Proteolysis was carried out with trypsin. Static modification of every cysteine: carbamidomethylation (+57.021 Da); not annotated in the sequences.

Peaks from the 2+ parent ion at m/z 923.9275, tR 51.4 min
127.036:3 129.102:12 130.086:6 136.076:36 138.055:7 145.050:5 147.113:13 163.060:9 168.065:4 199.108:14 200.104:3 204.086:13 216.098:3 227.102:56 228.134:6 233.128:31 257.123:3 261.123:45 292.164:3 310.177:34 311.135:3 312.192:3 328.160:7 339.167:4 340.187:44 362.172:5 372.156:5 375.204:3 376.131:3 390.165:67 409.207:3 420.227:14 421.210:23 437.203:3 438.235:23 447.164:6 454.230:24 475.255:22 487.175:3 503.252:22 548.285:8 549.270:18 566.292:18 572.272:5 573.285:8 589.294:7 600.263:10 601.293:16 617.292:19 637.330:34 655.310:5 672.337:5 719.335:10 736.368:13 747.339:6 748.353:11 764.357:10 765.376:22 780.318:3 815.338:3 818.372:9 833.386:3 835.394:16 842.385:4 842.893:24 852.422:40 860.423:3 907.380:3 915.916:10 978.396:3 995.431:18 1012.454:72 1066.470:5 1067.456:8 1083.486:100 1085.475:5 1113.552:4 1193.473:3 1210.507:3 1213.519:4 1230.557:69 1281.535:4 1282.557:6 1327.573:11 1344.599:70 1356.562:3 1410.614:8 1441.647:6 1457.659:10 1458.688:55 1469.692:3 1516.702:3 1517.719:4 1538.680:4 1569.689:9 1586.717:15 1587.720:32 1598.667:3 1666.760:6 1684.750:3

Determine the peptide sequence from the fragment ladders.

Charge 2+ and m/z 923.9275 put the neutral mass of the precursor at 1845.840 Da.

Stepping through the y ions from the C-terminus, beginning from water plus a proton (19.018):
y1 147.113: +128.095 = K
y2 310.177: +163.064 = Y
y3 438.235: +128.058 = Q
y4 566.292: +128.057 = Q
y5 637.330: +71.038 = A
y6 765.376: +128.046 = Q
y7 852.422: +87.046 = S
y8 1012.454: +160.032 = C(+57.02)
y9 1083.486: +71.032 = A
y10 1230.557: +147.071 = F
y11 1344.599: +114.042 = N
y13 1586.717: +242.118 = a gap that fits E + L/I, or K + N, or N + Q (order open)
Gap from the last y ion to MH+: 260.13 = a gap that fits L/I + M(+15.99), or P + Y (order open)

b ladder from the N-terminus, baseline proton = 1.007:
b2 261.123: +260.116 = a gap that fits L/I + M(+15.99), or P + Y (order open)
b3 390.165: +129.042 = E
b4 503.252: +113.087 = L/I
b5 617.292: +114.040 = N
b6 764.357: +147.065 = F
b7 835.394: +71.037 = A
b8 995.431: +160.037 = C(+57.02)
b10 1210.507: +215.076 = a gap that fits N + T, or Q + S (order open)
b11 1281.535: +71.028 = A

Sequence with mass gaps: {260.116}ELNFACSQAQQYK. Leu and Ile weigh the same, so both are written L.

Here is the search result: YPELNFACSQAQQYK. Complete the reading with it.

Gap 260.116 -> YP (260.116)
Calculated mass 1845.836 Da; observed 1845.840 Da.

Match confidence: confident
Marked peaks:
1083.486: y9
1012.454: y8
1344.599: y11
1230.557: y10
390.165: b3
227.102: int. PE
261.123: b2
340.187: int. PEL
852.422: y7
136.076: Y immonium
310.177: y2
637.330: y5
233.128: a2
454.230: int. PELN
438.235: y3
421.210: y3-NH3
475.255: a4
503.252: b4
765.376: y6
617.292: b5
566.292: y4
549.270: y4-NH3
995.431: b8
835.394: b7
1586.717: y13
199.108: int. PE-CO
420.227: y3-H2O
147.113: y1
736.368: a6
129.102: y1-H2O
748.353: y6-NH3
1327.573: y11-NH3
1457.659: y12
764.357: b6
600.263: b5-NH3
1569.689: y13-NH3
818.372: b7-NH3
548.285: y4-H2O
328.160: int. QAQ
589.294: a5
747.339: b6-NH3
447.164: int. ACSQ
1666.760: y14-NH3
228.134: int. LN
130.086: y1-NH3
672.337: int. PELNFA
372.156: b3-H2O
1066.470: y9-NH3
362.172: a3
842.385: y14²⁺
1281.535: b11
1213.519: y10-NH3
1210.507: b10
216.098: int. SQ
1193.473: b10-NH3
292.164: y2-H2O
978.396: b8-NH3
833.386: y14-H2O²⁺
200.104: int. QA
376.131: int. CSQ
257.123: int. QQ
375.204: int. LNF